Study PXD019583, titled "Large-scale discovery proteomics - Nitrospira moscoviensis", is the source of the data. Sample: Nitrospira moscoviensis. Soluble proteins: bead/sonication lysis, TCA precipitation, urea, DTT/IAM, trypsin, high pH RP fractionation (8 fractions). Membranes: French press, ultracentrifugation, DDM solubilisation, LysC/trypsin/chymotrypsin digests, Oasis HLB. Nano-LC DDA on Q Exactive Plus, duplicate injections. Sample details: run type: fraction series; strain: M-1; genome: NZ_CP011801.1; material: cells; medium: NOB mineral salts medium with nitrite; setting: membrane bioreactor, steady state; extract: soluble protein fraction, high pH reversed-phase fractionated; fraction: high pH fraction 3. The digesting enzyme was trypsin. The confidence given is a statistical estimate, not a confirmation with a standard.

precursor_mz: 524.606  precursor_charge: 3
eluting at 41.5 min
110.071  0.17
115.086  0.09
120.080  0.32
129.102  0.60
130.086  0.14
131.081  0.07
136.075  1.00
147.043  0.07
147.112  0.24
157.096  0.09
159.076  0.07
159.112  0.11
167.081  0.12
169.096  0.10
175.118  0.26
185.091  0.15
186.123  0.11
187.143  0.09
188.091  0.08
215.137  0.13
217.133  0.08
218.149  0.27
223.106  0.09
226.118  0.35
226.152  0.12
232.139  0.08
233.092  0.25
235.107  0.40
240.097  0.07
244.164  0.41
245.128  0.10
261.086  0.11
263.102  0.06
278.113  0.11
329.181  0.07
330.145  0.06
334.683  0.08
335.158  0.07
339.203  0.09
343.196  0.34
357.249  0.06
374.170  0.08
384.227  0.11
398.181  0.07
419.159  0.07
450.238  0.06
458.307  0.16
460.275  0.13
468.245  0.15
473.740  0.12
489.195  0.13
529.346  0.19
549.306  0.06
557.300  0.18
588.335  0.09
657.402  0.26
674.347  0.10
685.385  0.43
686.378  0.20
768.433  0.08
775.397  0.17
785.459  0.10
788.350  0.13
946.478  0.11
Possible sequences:
1. GKPFEDGGVPQIEAK | confident
Mods: none
Molecular formula: C70H110N18O23
Monoisotopic mass: 1570.7991 Da
Species: Nitrospira moscoviensis
Peaks accounted for:
110.071  0.17 (?)
115.086  0.09 (?)
120.080  0.32 (F immonium)
129.102  0.60 (y1-H2O)
130.086  0.14 (y1-NH3)
131.081  0.07 (?)
136.075  1.00 (?)
147.043  0.07 (?)
147.112  0.24 (y1)
157.096  0.09 (?)
159.076  0.07 (?)
159.112  0.11 (?)
167.081  0.12 (?)
169.096  0.10 (b2-NH3)
175.118  0.26 (?)
185.091  0.15 (?)
186.123  0.11 (b2)
187.143  0.09 (?)
188.091  0.08 (?)
215.137  0.13 (?)
217.133  0.08 (?)
218.149  0.27 (y2)
223.106  0.09 (?)
226.118  0.35 (?)
226.152  0.12 (?)
232.139  0.08 (?)
233.092  0.25 (?)
235.107  0.40 (?)
240.097  0.07 (?)
244.164  0.41 (?)
245.128  0.10 (?)
261.086  0.11 (?)
263.102  0.06 (?)
278.113  0.11 (?)
329.181  0.07 (y3-H2O)
330.145  0.06 (?)
334.683  0.08 (y6-NH3++)
335.158  0.07 (?)
339.203  0.09 (int. PQI)
343.196  0.34 (y6++)
357.249  0.06 (?)
374.170  0.08 (int. PFE)
384.227  0.11 (?)
398.181  0.07 (?)
419.159  0.07 (?)
450.238  0.06 (?)
458.307  0.16 (?)
460.275  0.13 (y4)
468.245  0.15 (int. PQIE)
473.740  0.12 (?)
489.195  0.13 (int. PFED)
529.346  0.19 (?)
549.306  0.06 (?)
557.300  0.18 (?)
588.335  0.09 (y5)
657.402  0.26 (?)
674.347  0.10 (?)
685.385  0.43 (y6)
686.378  0.20 (?)
768.433  0.08 (?)
775.397  0.17 (?)
785.459  0.10 (?)
788.350  0.13 (b8)
946.478  0.11 (?)